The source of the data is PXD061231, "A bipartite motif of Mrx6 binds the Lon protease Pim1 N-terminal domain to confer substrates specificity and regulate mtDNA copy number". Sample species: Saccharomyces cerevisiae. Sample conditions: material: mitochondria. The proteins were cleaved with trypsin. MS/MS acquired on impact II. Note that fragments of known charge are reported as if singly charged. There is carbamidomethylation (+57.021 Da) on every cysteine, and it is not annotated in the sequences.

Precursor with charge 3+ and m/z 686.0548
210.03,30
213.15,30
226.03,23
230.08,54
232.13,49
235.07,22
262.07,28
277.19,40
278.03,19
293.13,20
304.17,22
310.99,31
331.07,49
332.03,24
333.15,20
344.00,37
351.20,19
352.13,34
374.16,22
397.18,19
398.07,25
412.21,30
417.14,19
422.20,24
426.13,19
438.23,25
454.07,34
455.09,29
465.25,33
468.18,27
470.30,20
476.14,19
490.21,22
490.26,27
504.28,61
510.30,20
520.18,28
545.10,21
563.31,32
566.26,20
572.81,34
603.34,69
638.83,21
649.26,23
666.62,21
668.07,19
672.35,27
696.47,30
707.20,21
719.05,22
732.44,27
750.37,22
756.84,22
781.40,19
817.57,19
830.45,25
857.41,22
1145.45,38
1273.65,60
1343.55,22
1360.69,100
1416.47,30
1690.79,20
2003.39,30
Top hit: IISILGVSPNMTNLVSIER (prob. 90%)
Modifications: none | Precursor error: +1.3 ppm | Matched intensity: 19% | Bond coverage: 5 of 18 | Taxon: Saccharomyces cerevisiae
Labelled peaks: 304.17 y2; 504.28 y4; 603.34 y5; 696.47 b7; 750.37 y14-NH3²⁺; 1273.65 y11; 1360.69 y12